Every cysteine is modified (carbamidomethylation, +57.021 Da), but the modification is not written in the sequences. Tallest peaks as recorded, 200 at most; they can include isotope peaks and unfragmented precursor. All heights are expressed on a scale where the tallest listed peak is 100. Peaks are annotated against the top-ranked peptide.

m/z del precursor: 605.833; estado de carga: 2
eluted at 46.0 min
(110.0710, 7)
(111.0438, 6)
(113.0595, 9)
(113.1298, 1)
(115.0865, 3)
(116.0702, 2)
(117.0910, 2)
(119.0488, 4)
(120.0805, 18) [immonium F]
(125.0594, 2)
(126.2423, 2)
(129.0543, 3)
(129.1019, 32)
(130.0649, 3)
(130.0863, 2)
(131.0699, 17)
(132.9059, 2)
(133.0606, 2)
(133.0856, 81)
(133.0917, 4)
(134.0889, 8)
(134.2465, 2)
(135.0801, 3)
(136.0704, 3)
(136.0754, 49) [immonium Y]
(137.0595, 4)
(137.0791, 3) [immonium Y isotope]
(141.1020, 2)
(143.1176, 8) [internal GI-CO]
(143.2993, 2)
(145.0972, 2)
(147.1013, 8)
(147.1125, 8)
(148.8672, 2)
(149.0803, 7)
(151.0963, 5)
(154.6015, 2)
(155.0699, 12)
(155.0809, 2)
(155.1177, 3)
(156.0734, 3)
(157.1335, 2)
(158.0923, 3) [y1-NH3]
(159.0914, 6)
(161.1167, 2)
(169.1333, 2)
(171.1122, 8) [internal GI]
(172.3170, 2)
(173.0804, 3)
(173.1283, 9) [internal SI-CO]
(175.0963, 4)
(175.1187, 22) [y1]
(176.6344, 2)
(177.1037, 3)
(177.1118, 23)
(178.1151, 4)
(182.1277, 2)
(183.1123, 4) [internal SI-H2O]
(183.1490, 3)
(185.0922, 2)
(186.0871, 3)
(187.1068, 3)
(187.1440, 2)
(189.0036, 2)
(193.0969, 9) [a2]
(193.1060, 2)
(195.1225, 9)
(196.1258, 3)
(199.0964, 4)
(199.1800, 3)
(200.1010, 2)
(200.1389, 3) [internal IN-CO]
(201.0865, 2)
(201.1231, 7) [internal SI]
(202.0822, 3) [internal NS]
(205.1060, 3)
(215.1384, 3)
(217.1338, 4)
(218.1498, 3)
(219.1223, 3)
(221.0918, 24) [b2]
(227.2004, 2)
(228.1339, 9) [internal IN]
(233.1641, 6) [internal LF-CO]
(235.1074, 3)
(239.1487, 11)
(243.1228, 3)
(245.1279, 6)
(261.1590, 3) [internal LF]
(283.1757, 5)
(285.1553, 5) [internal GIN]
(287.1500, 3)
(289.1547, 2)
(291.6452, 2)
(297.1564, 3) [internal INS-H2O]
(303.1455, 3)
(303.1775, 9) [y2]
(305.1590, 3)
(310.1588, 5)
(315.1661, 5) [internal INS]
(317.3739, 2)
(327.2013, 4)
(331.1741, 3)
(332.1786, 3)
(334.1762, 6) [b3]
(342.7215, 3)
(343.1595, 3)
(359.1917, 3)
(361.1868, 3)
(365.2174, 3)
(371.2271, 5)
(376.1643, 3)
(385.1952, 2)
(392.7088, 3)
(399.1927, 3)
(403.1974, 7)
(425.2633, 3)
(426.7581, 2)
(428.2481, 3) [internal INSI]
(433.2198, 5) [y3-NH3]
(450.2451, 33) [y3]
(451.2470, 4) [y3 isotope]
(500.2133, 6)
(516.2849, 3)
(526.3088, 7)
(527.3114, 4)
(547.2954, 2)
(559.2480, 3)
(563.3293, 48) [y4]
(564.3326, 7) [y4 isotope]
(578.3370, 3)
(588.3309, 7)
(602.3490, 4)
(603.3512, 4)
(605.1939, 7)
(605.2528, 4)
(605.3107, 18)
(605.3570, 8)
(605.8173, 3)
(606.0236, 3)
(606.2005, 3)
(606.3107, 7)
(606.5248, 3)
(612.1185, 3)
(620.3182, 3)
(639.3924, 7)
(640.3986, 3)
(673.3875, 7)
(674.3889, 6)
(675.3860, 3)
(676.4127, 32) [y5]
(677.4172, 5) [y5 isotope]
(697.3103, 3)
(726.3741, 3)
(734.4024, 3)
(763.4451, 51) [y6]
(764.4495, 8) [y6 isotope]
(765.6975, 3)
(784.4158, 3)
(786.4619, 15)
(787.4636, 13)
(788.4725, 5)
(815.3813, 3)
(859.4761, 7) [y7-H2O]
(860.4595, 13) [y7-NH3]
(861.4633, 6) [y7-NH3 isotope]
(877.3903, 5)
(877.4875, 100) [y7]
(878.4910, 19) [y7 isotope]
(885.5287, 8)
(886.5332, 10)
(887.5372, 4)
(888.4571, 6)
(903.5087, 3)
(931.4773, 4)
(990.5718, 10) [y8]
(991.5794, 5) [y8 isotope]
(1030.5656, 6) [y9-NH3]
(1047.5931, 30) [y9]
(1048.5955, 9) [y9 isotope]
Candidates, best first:
* YGINSILFQR [0.99]
Mods: none; Formula: C56H87N15O15; Calculated monoisotopic mass: 1209.6506 Da; Explained intensity: 47%; Bonds covered: 9 of 9; Protein: Mitotic spindle assembly checkpoint protein MAD2A (mad2, Q9VRQ2); Location: 26-35

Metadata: Material from Drosophila melanogaster was analysed. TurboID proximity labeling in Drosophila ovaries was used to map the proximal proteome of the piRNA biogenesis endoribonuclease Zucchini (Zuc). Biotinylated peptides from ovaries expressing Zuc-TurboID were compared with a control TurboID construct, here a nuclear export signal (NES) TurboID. Experimental condition: material: ovary; extract: streptavidin-enriched biotinylated peptides. Digestion: trypsin. The mass spectrometer used was Orbitrap Eclipse, with HCD as the fragmentation method.